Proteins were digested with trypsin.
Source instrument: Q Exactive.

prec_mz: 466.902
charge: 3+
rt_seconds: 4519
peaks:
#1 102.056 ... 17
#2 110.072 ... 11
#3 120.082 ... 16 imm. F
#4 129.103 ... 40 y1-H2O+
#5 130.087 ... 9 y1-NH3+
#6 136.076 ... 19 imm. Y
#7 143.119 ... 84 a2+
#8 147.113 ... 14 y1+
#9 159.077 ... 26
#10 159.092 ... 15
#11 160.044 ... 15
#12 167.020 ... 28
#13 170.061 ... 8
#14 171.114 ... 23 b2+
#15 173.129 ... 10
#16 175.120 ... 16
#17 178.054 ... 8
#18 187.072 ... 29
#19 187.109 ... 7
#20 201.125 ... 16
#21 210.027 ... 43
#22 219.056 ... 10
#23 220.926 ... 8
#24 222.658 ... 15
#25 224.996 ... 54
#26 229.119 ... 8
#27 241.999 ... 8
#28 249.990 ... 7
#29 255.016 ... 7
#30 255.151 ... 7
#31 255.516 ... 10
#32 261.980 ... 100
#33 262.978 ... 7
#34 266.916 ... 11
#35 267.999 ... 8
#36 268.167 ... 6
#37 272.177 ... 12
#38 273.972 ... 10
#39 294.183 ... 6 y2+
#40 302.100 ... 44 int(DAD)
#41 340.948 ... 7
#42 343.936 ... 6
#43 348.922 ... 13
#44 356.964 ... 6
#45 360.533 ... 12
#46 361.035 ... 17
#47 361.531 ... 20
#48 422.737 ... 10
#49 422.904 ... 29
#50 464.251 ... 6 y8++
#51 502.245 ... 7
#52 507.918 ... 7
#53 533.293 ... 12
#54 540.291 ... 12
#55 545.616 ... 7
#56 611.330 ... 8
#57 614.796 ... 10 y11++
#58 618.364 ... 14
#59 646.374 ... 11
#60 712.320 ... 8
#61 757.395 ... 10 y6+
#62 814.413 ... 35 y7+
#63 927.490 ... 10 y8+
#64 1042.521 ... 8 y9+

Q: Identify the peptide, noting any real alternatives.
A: AVDADLGGYDKFK, 99%

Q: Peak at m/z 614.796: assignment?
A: At m/z 614.796 the ion is y11++, which denotes the last 11 residues (DADLGGYDKFK), charge 2+.

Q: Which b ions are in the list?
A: b2.